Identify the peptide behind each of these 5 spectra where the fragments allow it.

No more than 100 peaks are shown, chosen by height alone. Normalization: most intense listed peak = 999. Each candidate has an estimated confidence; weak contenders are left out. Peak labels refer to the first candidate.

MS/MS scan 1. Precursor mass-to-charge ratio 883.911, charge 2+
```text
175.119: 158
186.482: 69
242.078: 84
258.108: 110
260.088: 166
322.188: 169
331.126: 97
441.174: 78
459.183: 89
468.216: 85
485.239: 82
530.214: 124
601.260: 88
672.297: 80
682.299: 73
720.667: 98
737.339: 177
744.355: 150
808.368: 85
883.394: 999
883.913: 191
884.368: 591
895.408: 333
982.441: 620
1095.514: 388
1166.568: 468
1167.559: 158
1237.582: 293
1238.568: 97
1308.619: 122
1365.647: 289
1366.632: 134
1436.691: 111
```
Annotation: y1+ (175.119); y7+ (737.339); y8+ (808.368); y9+ (895.408); y10+ (982.441); y11+ (1095.514); y12+ (1166.568); y13+ (1237.582); y14+ (1308.619); y15+ (1365.647); y16+ (1436.691); b3+ (260.088); b4+ (331.126); b6+ (459.183); b7+ (530.214); b8+ (601.260); b9+ (672.297); b3-H2O+ (242.078); b6-H2O+ (441.174); prec++ (883.913)
Plausible peptides:
1) DSGAAGAAALSSASSETGTR (near certain, 99%)
Monoisotopic mass: 1765.8078 Da | Explained intensity: 59% | Bonds covered: 12 of 19 | Source protein: Scaffold attachment factor B1 (SAFB, Q15424) | Specificity: one end was not made by the enzyme

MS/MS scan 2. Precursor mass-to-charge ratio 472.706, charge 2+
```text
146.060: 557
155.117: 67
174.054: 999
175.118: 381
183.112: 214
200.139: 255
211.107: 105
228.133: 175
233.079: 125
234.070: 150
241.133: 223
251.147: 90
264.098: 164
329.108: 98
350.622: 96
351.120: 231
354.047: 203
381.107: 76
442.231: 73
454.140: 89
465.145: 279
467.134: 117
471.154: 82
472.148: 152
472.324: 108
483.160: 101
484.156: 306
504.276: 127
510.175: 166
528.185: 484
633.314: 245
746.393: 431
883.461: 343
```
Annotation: no assignments
Plausible peptides: no reliable match

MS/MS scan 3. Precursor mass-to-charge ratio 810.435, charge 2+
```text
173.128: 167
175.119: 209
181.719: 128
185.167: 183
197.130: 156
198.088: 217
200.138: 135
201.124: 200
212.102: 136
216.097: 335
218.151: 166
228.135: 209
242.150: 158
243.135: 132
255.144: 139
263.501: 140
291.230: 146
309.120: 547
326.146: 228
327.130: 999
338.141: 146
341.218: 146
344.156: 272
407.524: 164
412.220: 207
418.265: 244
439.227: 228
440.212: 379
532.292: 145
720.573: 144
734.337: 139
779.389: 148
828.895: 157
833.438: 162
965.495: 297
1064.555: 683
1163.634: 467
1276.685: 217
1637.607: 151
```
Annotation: y2+ (218.151); y4+ (418.265); y8+ (965.495); y9+ (1064.555); y10+ (1163.634); b2+ (216.097); b3+ (344.156); y2-H2O+ (200.138); y2-NH3+ (201.124); y7-NH3+ (833.438); b2-H2O+ (198.088); b3-H2O+ (326.146); b3-NH3+ (327.130); b4-H2O+ (439.227); b4-NH3+ (440.212); internal QL (242.150); internal LE (243.135); internal QLV (341.218)
Plausible peptides:
1) QSQLVVDW[Trp->Kynurenin]LESIAK (very likely, 85%)
Monoisotopic mass: 1618.8566 Da | Explained intensity: 59% | Bonds covered: 7 of 13 | Source protein: Nuclear pore complex protein Nup107 (NUP107, P57740)

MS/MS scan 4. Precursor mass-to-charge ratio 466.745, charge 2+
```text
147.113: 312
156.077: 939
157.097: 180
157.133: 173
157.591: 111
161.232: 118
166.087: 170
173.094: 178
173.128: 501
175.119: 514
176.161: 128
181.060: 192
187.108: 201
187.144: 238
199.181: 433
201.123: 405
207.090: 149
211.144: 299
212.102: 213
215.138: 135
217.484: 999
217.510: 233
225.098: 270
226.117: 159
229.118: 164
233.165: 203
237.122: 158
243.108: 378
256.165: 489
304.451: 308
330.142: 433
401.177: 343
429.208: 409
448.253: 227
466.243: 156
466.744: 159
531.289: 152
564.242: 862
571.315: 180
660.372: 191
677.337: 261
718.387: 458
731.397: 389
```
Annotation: y1+ (156.077); y2+ (243.108); y3+ (330.142); y4+ (401.177); y5+ (564.242); b3+ (256.165); y2-H2O+ (225.098); prec++ (466.744)
Plausible peptides:
1) AALLYASSH (near certain, 99%)
Monoisotopic mass: 931.4763 Da | Explained intensity: 29% | Bonds covered: 6 of 8 | Source protein: G patch domain-containing protein 1 (GPATCH1, Q9BRR8) | Specificity: one end was not made by the enzyme

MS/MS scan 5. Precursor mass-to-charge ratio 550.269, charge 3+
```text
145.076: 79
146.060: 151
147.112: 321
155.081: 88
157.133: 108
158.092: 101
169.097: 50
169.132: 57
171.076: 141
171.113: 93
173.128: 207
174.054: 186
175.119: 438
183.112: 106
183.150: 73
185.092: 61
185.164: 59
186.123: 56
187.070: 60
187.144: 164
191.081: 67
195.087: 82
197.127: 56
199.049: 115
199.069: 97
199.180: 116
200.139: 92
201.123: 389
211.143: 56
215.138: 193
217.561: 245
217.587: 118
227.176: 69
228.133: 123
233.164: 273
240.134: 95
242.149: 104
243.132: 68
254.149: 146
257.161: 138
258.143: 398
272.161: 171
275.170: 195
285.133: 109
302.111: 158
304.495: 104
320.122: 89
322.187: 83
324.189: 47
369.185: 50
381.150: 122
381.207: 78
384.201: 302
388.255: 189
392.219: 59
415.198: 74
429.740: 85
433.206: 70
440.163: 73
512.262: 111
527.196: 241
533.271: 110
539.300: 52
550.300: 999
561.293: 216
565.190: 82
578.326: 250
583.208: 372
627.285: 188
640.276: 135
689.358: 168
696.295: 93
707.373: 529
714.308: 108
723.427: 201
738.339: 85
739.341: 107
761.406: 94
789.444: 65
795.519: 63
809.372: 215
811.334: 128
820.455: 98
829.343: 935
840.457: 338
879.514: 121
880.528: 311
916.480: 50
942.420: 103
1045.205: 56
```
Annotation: y1+ (147.112); y2+ (275.170); y3+ (388.255); y4+ (578.326); y5+ (707.373); y6+ (820.455); b3+ (384.201); b5+ (512.262); b6+ (627.285); b7+ (714.308); b8+ (829.343); b9+ (942.420); y2-H2O+ (257.161); y2-NH3+ (258.143); y4-NH3+ (561.293); y5-H2O+ (689.358); b7-H2O+ (696.295); b8-H2O+ (811.334); internal HGAD (381.150); internal IEW[Trp->Kynurenin]-H2O (415.198); internal IEW[Trp->Kynurenin] (433.206)
Plausible peptides:
1) VFHGADSDIEW[Trp->Kynurenin]LQK (very likely, 90%)
Monoisotopic mass: 1647.7893 Da | Explained intensity: 33% | Bonds covered: 10 of 13 | Source protein: Exosome complex component 10 (EXOSC10, Q01780)

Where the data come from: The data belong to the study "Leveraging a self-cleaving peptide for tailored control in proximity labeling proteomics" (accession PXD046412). The sample comes from Homo sapiens. The study tests a T2A self-cleaving peptide and a non-cleavable mutant as matched controls for TurboID proximity labeling, so that the protein of interest is present in both experimental and control setups. It is applied to find interactors of the glucocorticoid receptor and the SARS-CoV-2 nucleocapsid and NSP7 proteins in doxycycline-inducible human cells. Protease used: trypsin. Mass spectrometer used: Q Exactive HF. The software merged each recognised isotope cluster into one peak at charge 1.